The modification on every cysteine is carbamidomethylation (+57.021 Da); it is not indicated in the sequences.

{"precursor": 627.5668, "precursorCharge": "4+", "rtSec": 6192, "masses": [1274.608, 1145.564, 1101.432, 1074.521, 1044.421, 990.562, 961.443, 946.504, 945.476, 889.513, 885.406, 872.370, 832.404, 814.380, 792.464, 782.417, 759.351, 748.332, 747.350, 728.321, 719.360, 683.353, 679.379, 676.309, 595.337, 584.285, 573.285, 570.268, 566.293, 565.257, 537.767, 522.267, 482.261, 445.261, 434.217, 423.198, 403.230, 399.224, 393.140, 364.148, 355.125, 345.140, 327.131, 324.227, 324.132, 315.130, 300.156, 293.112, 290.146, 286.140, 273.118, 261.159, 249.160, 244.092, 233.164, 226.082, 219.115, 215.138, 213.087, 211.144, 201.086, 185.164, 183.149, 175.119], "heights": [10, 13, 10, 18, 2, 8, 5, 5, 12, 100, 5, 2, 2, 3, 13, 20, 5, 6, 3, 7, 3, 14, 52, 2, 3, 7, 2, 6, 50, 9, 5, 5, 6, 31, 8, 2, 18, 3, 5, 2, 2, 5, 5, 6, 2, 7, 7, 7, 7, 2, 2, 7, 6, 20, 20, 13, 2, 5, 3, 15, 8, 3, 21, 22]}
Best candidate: LFDAHVVYEAENETPLLYIDR, almost certain
Molecular formula: C115H171N27O36 | Precursor error: +0.0 ppm | Share of listed intensity explained: 81% | Protein's organism: Escherichia coli | Precursor neutral mass: 2506.238 Da
Explained peaks: 889.513 y7; 679.379 y5; 566.293 y4; 445.261 y7++; 175.119 y1; 183.149 int(PL-CO); 782.417 b7; 244.092 int(EN); 233.164 a2; 1074.521 b9; 403.230 y3; 211.144 int(PL); 683.353 b6; 226.082 int(EN-H2O); 792.464 y6; 1145.564 b10; 945.476 b8; 1274.608 b11; 201.086 int(EA); 990.562 y8; 261.159 b2; 315.130 int(AEN); 290.146 y2; 584.285 b5; 293.112 int(YE); 324.227 int(PLL); 327.131 int(NET-H2O); 345.140 int(NET); 537.767 b9++; 759.351 b13++; 324.132 int(DAH); 573.285 b10++; 423.198 int(DAHV); 364.148 int(YEA); 273.118 y2-NH3
Probable co-eluting peptide: GIDALVVIGGDGSYMGAMR (3+, m/z 627.98): 286.140 b3; 434.217 y4; 565.257 y5; 728.321 y6; 872.370 y8; 1044.421 y10

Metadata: The sample analysed here came from Escherichia coli. Sample conditions: strain: K-12; material: cell pellet; medium: M9 minimal medium with glucose. The protein sample was treated with trypsin for digestion. Acquisition: HCD on Q Exactive Plus.